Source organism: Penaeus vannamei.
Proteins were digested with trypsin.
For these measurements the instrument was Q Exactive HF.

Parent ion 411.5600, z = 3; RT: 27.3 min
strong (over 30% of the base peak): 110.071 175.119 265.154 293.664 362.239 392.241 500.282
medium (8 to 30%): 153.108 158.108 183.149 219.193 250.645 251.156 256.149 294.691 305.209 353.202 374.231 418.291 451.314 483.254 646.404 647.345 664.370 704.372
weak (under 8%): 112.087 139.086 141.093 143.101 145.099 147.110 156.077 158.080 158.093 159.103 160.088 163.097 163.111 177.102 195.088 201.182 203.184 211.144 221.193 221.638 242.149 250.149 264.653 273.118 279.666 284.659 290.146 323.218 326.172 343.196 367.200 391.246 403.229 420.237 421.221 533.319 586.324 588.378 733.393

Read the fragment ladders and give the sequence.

The precursor sits at m/z 411.5600 with charge 3+, so the neutral mass is 1231.658 Da.

y ladder, read from the C-terminal end, beginning with water plus a proton (19.018):
y1 175.119: +156.101 = R
y2 290.146: +115.027 = D
y3 403.229: +113.083 = L/I
y4 500.282: +97.053 = P
y5 647.345: +147.063 = F
y6 704.372: +57.027 = G
Final y -> MH+: 528.29 = possibly H + S, after taking off the terminal +304.21

b ions, from the N-terminus, starting at a proton (1.007):
b1 392.241: +391.234 = S with the terminal +304.21
b3 586.324: +194.083 = possibly G + H
b4 733.393: +147.069 = F

Joining the ladders at b 392.241 and y 704.372: 137.06 = H

Sequence matched: [iTRAQ8plex]-SHGFPLDR (theoretical mass 1231.662 Da). These steps cannot tell L from I.

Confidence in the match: 0.99
Interpreted peaks:
  175.119 y1+
  290.146 y2+
  403.229 y3+
  500.282 y4+
  250.645 y4++
  647.345 y5+
  704.372 y6+
  421.221 y7++
  392.241 b1+
  265.154 b2++
  586.324 b3+
  293.664 b3++
  733.393 b4+
  367.200 b4++
  158.093 y1-NH3+
  273.118 y2-NH3+
  483.254 y4-NH3+
  256.149 b2-H2O++
  284.659 b3-H2O++
  183.149 internal PL-CO
  195.088 internal HG
  211.144 internal PL
  326.172 internal PLD
  110.071 H immonium
  112.087 R-NH3 immonium